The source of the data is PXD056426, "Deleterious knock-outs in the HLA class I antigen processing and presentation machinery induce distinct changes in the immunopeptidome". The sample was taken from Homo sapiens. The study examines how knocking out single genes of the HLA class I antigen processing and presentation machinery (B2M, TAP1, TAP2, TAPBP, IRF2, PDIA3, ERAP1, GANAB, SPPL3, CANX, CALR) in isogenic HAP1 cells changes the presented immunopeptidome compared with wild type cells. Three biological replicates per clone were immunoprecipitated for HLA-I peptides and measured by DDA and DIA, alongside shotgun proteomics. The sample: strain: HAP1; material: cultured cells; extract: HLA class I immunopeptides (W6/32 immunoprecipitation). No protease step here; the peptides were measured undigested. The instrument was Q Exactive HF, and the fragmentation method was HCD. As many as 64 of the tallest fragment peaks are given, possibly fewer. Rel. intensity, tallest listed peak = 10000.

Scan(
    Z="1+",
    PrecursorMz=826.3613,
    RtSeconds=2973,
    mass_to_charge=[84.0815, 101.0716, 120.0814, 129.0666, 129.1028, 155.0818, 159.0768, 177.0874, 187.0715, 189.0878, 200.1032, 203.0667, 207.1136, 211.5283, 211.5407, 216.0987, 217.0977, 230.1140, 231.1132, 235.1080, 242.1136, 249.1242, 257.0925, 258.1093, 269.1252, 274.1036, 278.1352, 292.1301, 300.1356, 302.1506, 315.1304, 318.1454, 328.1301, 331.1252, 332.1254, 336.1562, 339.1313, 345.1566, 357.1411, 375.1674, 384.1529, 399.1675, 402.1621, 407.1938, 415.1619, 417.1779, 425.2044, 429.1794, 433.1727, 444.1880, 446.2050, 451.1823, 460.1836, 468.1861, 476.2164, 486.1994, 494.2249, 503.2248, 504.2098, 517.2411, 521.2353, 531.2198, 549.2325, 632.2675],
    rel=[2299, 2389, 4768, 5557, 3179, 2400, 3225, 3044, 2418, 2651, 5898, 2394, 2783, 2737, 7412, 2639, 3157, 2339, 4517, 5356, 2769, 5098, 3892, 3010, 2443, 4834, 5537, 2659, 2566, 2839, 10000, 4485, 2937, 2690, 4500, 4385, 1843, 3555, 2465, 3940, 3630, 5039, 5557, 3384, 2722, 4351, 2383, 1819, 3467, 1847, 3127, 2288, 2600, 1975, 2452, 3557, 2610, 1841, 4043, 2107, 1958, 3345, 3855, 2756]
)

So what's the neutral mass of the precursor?
The expression (m/z − 1.00728) × 1 evaluates to 825.354 Da.

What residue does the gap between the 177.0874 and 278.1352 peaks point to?
The residue mass of threonine (T) is 101.0477, which matches the gap of 101.0478.

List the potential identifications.
  GAADSFTSA 0.99

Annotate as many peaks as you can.
mz,ion
101.07,a2
120.08,immonium F
129.07,b2
159.08,y2-H2O
177.09,y2
200.10,b3
258.11,int. AAD
274.10,int. ADS
278.14,y3
315.13,b4
318.15,int. SFT-H2O
336.16,int. SFT
384.15,b5-H2O
402.16,b5
407.19,y4-H2O
425.20,y4
451.18,int. DSFT
494.22,y5-H2O
521.24,a6
531.22,b6-H2O
549.23,b6
632.27,b7-H2O

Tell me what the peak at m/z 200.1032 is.
m/z 200.1032 is b3: the first 3 residues (GAA), charge 1+.

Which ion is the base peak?
The ion observed at m/z 315.1304 is b4. It represents the first 4 residues (GAAD), charge 1+.

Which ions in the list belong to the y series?
y2, y3 and y4.

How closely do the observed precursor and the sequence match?
The theoretical m/z is 826.3577, which gives an error of +4.3 ppm.